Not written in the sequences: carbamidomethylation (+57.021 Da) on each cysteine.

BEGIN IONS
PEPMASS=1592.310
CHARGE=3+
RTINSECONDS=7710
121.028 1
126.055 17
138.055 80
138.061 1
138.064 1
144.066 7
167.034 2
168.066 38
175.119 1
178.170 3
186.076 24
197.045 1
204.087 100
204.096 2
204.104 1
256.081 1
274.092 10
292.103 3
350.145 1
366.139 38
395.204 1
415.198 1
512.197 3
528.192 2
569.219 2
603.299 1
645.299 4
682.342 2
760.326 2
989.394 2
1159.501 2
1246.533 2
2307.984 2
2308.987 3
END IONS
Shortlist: no confident match

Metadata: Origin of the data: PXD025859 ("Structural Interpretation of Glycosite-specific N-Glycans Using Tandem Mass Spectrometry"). Sample conditions: organism: Mus musculus; material: brain; treatment: untreated; extract: C18 desalting, MAX then HILIC glycopeptide enrichment. Digestion enzyme: trypsin. The peptide ions were fragmented by HCD; the mass spectrometer was Orbitrap Fusion Lumos.